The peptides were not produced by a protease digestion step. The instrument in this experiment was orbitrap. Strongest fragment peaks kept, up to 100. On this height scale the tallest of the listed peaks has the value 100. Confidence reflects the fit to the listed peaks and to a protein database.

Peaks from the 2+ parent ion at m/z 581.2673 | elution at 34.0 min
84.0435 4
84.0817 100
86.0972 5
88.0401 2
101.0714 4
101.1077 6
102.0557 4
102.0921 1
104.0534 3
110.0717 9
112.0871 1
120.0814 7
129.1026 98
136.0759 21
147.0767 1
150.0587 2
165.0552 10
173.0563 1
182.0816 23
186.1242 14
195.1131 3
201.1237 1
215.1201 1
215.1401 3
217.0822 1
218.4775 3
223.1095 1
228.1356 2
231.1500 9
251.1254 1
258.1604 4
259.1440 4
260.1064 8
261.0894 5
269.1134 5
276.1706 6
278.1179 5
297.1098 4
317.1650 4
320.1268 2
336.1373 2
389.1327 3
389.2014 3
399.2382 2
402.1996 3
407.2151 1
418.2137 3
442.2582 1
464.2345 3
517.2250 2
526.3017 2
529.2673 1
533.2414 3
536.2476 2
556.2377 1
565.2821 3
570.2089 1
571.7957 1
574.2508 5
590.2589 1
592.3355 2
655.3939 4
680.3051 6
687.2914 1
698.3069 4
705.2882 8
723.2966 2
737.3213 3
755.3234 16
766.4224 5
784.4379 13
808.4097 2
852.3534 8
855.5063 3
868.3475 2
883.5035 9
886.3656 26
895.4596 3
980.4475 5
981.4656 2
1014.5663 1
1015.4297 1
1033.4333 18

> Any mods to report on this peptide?
Nope.

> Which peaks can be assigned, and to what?
182.0816 -> y(1), 297.1098 -> y(2), 570.2089 -> y(5), 698.3069 -> y(6), 755.3234 -> y(7), 886.3656 -> y(8), 1033.4333 -> y(9), 517.2250 -> y(9)^2, 276.1706 -> b(2), 407.2151 -> b(3), 464.2345 -> b(4), 592.3355 -> b(5), 808.4097 -> b(7), 980.4475 -> b(9), 680.3051 -> y(6)-H2O, 737.3213 -> y(7)-H2O, 868.3475 -> y(8)-H2O, 1015.4297 -> y(9)-H2O, 258.1604 -> b(2)-H2O, 259.1440 -> b(2)-NH3, 389.2014 -> b(3)-H2O, 101.1077 -> a(1), 317.1650 -> int MGK, 336.1373 -> int FMG, 389.1327 -> int TDGD, 402.1996 -> int GKTD, 418.2137 -> int MGKT, 84.0817 -> imm K-NH3, 88.0401 -> imm D, 104.0534 -> imm M, 120.0814 -> imm F, 136.0759 -> imm Y

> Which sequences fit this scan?
KFMGKTDGDY
ID confidence: 99%